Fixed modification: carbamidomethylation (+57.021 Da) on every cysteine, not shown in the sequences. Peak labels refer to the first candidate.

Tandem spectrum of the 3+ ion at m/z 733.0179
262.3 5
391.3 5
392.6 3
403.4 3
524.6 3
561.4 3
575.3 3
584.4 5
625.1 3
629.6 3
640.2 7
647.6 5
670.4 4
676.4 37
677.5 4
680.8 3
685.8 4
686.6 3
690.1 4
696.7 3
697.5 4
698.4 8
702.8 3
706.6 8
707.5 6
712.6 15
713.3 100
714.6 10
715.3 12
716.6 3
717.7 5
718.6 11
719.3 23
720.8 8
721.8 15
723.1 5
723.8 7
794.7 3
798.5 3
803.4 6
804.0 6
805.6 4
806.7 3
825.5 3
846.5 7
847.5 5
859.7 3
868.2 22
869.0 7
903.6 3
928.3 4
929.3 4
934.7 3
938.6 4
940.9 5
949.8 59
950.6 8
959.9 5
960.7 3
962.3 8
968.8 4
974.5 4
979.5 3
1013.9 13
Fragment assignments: 949.8: y16 2+, 676.4: y17 3+, 868.2: y15 2+, 1013.9: y17 2+, 803.4: y14 2+, 262.3: y2
Interpretation: (carb)-QKYEETQAELEASQKESR (confidence 75%); QK(carb)YEETQAELEASQKESR (confidence 10%)
Protein: Myosin-4 (Myh4, Q5SX39) | Protein positions: 1462-1479 | Species: Mus musculus | Observed mass: 2196.032 Da

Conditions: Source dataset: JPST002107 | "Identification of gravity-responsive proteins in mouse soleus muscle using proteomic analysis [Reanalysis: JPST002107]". organism=Mus musculus. The proteins underwent trypsin digestion. Peptides were fragmented with CID and the spectra were recorded on LTQ Orbitrap Elite. Fragment m/z values are accurate only to about 0.5.